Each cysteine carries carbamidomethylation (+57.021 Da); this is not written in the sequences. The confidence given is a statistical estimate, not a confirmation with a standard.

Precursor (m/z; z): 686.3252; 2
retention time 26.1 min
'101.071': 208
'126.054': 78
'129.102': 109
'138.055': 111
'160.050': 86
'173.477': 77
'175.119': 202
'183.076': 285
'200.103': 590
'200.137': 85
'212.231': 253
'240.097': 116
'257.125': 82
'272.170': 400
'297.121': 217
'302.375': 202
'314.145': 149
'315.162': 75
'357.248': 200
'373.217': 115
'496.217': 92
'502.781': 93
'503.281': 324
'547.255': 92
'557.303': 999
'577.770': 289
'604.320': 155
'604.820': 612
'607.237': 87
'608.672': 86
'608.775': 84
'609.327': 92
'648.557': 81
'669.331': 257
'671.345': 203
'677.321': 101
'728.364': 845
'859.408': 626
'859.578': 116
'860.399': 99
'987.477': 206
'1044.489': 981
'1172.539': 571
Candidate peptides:
1) AQQGQMGNPSTPR (0.99)
Elemental formula: C54H90N20O20S
Mass error: -0.2 ppm
Share of listed intensity explained: 66%
Protein: Serine/threonine-protein kinase LMTK1 (Aatk, Q80YE4)
Peaks accounted for: 557.303 [y5], 1044.489 [y10], 728.364 [y7], 859.408 [y8], 200.103 [b2], 1172.539 [y11], 272.170 [y2], 577.770 [y11-H2O 2+], 183.076 [b2-NH3], 101.071 [imm. Q], 987.477 [y9], 671.345 [y6], 175.119 [y1], 314.145 [int(QQG)], 373.217 [y3], 677.321 [prec-H2O 2+], 860.399 [y8 M+1], 496.217 [b5-NH3], 257.125 [int(QQ)]

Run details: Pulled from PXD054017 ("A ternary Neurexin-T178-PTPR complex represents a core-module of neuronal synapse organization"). The study covers Mus musculus and Rattus norvegicus. The sample: material: brain membrane fraction; treatment: none (input membranes); method: Q Exactive HF-X, HCD top25. Digestion was done with trypsin. Fragmented using HCD.